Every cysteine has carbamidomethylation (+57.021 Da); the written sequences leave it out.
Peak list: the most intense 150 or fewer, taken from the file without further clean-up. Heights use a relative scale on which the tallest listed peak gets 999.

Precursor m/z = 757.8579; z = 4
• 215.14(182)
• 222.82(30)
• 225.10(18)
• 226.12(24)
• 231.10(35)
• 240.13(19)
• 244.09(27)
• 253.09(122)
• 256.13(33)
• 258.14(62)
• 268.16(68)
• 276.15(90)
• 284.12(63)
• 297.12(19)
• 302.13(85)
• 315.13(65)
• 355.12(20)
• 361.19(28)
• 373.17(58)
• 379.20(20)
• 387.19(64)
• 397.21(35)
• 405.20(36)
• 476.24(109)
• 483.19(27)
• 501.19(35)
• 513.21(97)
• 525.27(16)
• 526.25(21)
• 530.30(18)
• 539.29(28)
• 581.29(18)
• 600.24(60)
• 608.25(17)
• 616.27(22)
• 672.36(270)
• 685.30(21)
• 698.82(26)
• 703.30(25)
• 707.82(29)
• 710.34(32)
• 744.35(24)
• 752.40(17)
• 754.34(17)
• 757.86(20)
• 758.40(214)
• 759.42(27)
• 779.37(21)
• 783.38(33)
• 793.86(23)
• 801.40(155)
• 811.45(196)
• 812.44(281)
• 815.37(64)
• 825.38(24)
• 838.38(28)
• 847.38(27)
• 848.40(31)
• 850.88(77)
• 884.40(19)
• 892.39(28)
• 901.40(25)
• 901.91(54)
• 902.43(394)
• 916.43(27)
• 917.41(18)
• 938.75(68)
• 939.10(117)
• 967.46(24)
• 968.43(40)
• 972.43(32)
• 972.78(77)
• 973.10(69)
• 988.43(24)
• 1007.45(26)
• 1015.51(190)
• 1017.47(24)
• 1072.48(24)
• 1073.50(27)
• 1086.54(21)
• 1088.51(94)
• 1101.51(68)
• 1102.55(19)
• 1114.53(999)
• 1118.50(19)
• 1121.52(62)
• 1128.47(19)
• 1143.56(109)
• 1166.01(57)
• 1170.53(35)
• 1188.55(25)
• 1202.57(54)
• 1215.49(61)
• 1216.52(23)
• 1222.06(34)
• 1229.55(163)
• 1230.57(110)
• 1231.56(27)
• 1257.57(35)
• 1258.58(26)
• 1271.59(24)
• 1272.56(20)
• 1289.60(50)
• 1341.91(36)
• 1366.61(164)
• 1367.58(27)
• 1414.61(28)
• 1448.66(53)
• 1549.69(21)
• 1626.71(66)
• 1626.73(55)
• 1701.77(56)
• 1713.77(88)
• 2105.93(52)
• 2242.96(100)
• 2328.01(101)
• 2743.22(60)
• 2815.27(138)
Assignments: y10 at 1114.53, y6 at 672.36, b2 at 215.14, y12 at 1366.61, y11 at 1229.55, y7 at 801.40, y4 at 476.24, int PYHD at 513.21, y2 at 276.15, y15 at 1713.77, int ATE at 302.13, y25+++ at 938.75, b3-H2O at 268.16, y3-H2O at 387.19, int ATE-H2O at 284.12, y19++ at 1121.52, y2-H2O at 258.14, y24 at 2743.22, int ATEA at 373.17, y14 at 1626.73, b11 at 1202.57, y3 at 405.20, int EPVA at 397.21, y7-H2O at 783.38, y26+++ at 972.43, y22+++ at 838.38, y8 at 916.43, y9 at 1017.47, int PVAEE at 526.25
Call: ITATEALSHDYLSPYHDPTDEPVAEEK
Confidence: confident
Close rivals: none
Elemental formula: C133H198N32O49
Precursor error: +1.3 ppm
Matched intensity: 41%
Bond coverage: 18 of 26
From protein: Mitogen-activated protein kinase (BJF96_g158, A0A2J8FKF6)
Residues: 288-314
Species: Verticillium dahliae
Order not fixed by the main ion series: T4-E5, A6-S8, H9-Y11, P14-Y15, P22-V23, E26-K27

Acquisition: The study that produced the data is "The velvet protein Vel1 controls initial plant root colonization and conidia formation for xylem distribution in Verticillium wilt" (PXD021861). The analysed material came from Verticillium dahliae JR2. Sample details: strain: JR2; material: mycelium; medium: potato dextrose medium; time: 72 h growth; extract: GFP-Trap affinity pull-down. The digest was prepared with trypsin. Data were collected on Q Exactive HF. Fragments with a clear isotope pattern were recalculated as singly charged ions.